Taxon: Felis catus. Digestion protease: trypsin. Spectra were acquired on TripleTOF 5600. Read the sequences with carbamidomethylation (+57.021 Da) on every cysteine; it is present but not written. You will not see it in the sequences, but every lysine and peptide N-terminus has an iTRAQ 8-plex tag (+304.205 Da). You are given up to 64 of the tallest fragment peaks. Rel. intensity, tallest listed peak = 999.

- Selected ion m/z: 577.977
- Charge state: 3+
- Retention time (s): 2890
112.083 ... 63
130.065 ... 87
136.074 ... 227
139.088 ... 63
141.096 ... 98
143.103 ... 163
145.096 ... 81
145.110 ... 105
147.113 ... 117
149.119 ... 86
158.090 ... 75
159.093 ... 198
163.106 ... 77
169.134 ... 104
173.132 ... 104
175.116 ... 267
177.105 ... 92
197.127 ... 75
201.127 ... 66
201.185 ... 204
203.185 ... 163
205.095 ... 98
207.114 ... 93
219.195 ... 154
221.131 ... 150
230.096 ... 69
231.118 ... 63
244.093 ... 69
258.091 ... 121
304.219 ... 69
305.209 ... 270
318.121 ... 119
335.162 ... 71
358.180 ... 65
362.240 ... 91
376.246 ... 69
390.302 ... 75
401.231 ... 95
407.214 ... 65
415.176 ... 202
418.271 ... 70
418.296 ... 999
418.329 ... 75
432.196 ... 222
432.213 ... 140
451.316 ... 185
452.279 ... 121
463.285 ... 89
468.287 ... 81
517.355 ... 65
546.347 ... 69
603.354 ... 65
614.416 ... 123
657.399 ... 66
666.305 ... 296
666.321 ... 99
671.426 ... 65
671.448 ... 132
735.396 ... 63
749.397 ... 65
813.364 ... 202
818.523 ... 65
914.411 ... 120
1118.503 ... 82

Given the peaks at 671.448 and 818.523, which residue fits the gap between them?
The peaks are 147.075 apart, matching phenylalanine (F) with residue mass 147.068.

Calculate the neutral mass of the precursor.
The expression (m/z − 1.00728) × 3 evaluates to 1730.909 Da.

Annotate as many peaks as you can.
175.116 y1 +R, 432.196 y3 +PC, 666.305 y5 +SF, 813.364 y6 +F, 914.411 y7 +T, 1118.503 y9 +GF, 418.296 b1 +L, 614.416 b3 +PV, 671.448 b4 +G, 818.523 b5 +F, 158.090 y1-NH3, 318.121 y2-NH3, 415.176 y3-NH3, 390.302 a1, 305.209 intact tag

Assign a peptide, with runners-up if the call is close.
LPVGFTFSFPCR [confident]

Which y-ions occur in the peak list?
y1, y3, y5, y6, y7 and y9.

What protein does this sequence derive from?
hexokinase (HK1, A0ABI7Y7U3), residues 287 to 298.

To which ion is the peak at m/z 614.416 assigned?
The identity of the m/z 614.416 peak is b3: the first 3 residues (LPV), charge 1+.

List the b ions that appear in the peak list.
b1, b3, b4 and b5.